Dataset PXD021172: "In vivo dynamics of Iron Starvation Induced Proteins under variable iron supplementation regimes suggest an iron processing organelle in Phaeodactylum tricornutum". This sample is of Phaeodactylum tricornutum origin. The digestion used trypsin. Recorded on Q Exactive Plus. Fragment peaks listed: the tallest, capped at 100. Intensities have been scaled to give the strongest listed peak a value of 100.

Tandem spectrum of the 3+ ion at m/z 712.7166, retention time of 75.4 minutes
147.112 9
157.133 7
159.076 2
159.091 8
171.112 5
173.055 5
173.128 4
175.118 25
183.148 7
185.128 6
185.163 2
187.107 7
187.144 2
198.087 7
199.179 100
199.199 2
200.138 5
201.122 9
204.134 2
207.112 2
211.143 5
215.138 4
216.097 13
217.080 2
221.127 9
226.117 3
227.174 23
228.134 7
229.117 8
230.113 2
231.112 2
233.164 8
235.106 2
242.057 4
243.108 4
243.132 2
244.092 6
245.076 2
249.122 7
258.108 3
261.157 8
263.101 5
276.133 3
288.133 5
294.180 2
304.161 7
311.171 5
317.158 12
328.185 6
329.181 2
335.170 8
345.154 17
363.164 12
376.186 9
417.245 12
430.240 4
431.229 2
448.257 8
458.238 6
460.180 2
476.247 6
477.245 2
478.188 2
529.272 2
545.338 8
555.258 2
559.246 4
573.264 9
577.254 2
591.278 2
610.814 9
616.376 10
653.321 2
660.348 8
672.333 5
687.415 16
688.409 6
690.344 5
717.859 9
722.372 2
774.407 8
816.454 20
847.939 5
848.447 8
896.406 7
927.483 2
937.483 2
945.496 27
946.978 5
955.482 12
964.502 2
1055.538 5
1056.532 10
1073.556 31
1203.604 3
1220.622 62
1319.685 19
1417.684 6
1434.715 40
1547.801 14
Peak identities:
199.179 a2
1220.622 y10
1434.715 y12
1073.556 y9
945.496 y8
175.118 y1
227.174 b2
816.454 y7
1319.685 y11
687.415 y6
1547.801 y13
216.097 internal-GGT
417.245 y3
363.164 internal-GGTF
955.482 y17^2
1056.532 y9-NH3
616.376 y5
376.186 internal-FID
717.859 y12^2
610.814 y10^2
221.127 internal-TF-CO
201.122 internal-ID-CO
545.338 y4
233.164 internal-FI-CO
774.407 y13^2
261.157 internal-FI
229.117 internal-ID
660.348 y11^2
848.447 y14^2 isotope
304.161 y2
198.087 internal-GGT-H2O
249.122 internal-TF
228.134 internal-IGG
1417.684 y12-NH3
328.185 internal-IDV
1055.538 y9-H2O
847.939 y14^2
171.112 internal-IG
200.138 internal-AK
946.978 y17-NH3^2
215.138 internal-IE-CO
258.108 internal-QE
1203.604 y10-NH3
276.133 internal-FQ
329.181 internal-IGGT
927.483 y8-H2O
243.132 internal-IE
231.112 internal-TF-H2O
230.113 internal-QE-CO
159.076 internal-GT
Interpretation: IIGGTFIDVFQEEAAKIER 99%
Modifications: none; Precursor error: +0.8 ppm; Share of listed intensity explained: 73%; Bonds covered: 15 of 18; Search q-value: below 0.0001; Protein match: GMP synthase [glutamine-hydrolyzing] (PHATRDRAFT_27735, B7G0I5); Observed mass: 2135.128 Da; Order not shown by the fragments: G3-T5